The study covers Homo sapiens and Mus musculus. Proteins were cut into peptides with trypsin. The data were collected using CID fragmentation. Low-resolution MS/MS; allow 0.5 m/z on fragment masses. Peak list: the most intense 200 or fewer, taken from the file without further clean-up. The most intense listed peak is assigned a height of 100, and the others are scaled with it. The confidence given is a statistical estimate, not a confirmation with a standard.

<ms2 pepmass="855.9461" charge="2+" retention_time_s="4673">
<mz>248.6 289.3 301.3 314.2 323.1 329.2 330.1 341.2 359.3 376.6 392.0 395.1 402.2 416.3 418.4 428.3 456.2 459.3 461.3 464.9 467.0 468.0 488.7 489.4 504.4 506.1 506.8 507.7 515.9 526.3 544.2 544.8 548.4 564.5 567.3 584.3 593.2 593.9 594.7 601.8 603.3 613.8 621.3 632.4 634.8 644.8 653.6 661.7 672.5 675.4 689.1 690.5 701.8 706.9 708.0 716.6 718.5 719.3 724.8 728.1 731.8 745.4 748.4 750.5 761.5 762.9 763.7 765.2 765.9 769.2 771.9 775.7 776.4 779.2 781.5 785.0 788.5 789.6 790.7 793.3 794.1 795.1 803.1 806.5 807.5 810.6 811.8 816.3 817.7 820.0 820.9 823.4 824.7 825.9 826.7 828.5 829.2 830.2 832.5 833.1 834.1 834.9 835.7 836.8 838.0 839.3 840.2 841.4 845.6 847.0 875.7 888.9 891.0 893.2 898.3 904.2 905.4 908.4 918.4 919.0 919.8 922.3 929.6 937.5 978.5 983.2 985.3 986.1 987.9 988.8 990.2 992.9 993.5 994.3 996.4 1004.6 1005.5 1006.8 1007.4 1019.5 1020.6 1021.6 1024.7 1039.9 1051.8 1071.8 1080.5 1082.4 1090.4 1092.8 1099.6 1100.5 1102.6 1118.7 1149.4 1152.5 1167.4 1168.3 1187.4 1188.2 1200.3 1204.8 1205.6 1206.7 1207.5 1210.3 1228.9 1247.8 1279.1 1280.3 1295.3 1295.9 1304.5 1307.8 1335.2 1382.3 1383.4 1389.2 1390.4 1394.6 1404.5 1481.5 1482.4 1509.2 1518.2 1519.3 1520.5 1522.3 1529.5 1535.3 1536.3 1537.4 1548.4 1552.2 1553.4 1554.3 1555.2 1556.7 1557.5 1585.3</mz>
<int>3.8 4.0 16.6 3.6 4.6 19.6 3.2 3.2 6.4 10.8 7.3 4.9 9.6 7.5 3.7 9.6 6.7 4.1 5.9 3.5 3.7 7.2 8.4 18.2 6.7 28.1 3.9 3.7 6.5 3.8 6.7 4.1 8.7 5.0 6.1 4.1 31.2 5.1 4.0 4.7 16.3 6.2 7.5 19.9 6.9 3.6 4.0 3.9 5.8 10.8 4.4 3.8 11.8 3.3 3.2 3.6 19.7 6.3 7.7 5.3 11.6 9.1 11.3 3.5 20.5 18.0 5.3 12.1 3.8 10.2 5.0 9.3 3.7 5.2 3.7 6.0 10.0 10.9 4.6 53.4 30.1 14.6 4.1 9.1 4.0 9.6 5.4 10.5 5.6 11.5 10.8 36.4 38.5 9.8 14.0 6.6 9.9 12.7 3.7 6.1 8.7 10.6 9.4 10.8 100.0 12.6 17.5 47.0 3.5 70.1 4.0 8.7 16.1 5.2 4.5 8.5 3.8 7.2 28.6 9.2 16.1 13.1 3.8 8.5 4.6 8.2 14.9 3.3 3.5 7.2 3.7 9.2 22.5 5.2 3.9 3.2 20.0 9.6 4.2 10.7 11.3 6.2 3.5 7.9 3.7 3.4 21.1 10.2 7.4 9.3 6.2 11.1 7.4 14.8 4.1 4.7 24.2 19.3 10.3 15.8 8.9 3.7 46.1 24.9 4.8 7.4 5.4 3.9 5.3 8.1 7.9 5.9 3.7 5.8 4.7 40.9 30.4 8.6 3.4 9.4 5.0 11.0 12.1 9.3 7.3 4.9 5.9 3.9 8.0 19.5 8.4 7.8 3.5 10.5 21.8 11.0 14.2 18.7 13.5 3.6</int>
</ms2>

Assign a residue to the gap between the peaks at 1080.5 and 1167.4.
It works out to 86.9, which fits serine (S) (residue mass 87.0).

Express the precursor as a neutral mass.
A neutral mass of 1709.878 Da follows from (m/z − 1.00728) × 2.

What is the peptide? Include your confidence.
[TMT6plex]-VSQSSAESLSPSFR, 99%

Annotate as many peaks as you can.
mz,ion
847.0,p-H2O^2
793.3,y7
1205.6,b10
1382.3,y13
593.2,y5
1383.4,y13 iso1
794.1,y7 iso1
918.4,b7
506.1,y4
1206.7,b10 iso1
1167.4,y11
993.5,y9
1080.5,y10
761.5,a6
1005.5,b8
718.5,b5
329.2,b1
1168.3,y11 iso1
301.3,a1
603.3,a4
1118.7,b9
922.3,y8
1100.5,b9-H2O
416.3,b2
544.2,b3
994.3,y9 iso1
526.3,b3-H2O

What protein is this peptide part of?
Inactive tyrosine-protein kinase PRAG1 (Prag1, Q571I4, Mus musculus), residues 711 to 724.